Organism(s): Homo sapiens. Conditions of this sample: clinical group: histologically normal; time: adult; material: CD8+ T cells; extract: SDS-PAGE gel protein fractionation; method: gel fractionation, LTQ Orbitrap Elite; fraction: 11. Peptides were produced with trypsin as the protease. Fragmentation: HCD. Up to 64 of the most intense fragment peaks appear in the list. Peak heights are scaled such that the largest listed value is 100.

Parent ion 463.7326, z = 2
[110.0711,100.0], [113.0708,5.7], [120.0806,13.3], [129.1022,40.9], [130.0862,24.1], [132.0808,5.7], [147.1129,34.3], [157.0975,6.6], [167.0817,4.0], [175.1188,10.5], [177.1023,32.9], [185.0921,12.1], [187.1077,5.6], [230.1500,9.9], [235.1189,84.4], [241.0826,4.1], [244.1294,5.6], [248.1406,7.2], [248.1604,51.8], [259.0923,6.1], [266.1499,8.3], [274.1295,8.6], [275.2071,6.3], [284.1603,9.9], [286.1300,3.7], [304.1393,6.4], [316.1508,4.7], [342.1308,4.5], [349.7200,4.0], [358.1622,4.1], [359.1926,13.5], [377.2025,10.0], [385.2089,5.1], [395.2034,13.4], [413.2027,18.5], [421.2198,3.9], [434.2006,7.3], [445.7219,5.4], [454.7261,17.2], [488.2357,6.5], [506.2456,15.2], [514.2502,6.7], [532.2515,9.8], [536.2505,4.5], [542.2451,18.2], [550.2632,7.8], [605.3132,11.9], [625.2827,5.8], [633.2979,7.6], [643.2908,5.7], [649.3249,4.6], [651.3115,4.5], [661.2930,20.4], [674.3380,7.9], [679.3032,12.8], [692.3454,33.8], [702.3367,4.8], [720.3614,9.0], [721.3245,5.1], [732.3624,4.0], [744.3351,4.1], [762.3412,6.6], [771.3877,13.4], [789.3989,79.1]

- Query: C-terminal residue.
  Lysine, i.e. K.

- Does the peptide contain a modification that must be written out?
  No, nothing to report.

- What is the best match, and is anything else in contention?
  HPSVEETK (prob. 0.99)

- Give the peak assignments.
  147.1129 is y(1) | 248.1604 is y(2) | 377.2025 is y(3) | 506.2456 is y(4) | 605.3132 is y(5) | 692.3454 is y(6) | 789.3989 is y(7) | 395.2034 is y(7) 2+ | 235.1189 is b(2) | 421.2198 is b(4) | 550.2632 is b(5) | 679.3032 is b(6) | 129.1022 is y(1)-H2O | 130.0862 is y(1)-NH3 | 230.1500 is y(2)-H2O | 359.1926 is y(3)-H2O | 488.2357 is y(4)-H2O | 674.3380 is y(6)-H2O | 771.3877 is y(7)-H2O | 304.1393 is b(3)-H2O | 532.2515 is b(5)-H2O | 661.2930 is b(6)-H2O | 762.3412 is b(7)-H2O | 651.3115 is a(6) | 454.7261 is precursor-H2O 2+ | 157.0975 is PS-CO internal | 167.0817 is PS-H2O internal | 185.0921 is PS internal | 187.1077 is SV internal | 241.0826 is EE-H2O internal | 259.0923 is EE internal | 266.1499 is PSV-H2O internal | 284.1603 is PSV internal | 316.1508 is SVE internal | 358.1622 is VEE internal | 413.2027 is PSVE internal | 542.2451 is PSVEE internal | 643.2908 is PSVEET internal | 110.0711 is immonium H

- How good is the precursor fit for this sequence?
  The calculated value is m/z 463.7325, and the resulting error is +0.1 ppm.

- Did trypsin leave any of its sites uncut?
  No, none.

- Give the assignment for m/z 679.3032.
  What appears at m/z 679.3032 is b(6), namely the first 6 residues (HPSVEE), charge 1+.